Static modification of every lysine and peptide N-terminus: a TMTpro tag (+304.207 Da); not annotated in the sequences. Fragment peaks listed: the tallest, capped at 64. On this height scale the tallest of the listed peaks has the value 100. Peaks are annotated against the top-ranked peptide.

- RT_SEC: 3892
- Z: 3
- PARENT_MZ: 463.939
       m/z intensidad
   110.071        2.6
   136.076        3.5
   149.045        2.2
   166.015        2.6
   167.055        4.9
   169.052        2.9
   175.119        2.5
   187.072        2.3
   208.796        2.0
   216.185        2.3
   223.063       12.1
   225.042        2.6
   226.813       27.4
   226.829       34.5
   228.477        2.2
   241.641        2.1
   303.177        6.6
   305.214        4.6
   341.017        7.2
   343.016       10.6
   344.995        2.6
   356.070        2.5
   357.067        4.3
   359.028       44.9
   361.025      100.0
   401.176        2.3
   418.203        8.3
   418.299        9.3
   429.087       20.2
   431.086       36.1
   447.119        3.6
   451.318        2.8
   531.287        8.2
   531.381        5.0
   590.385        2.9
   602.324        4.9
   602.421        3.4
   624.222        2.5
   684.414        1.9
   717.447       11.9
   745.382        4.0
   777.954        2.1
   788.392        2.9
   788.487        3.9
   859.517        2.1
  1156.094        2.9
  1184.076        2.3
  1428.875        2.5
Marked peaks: 717.447 [b_4] | 418.299 [b_1] | 418.203 [y_4] | 531.287 [y_5] | 303.177 [y_3] | 531.381 [b_2] | 602.324 [y_6] | 305.214 [tag ion] | 788.487 [b_5] | 602.421 [b_3] | 788.392 [y_8] | 175.119 [y_1] | 401.176 [y_4-NH3] | 859.517 [b_6]
Call: IIADAAIDAGR (0.99)
Explained intensity: 17%
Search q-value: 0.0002
Neutral mass: 1388.795 Da

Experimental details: Protease: trypsin. Source instrument: Orbitrap Fusion Lumos.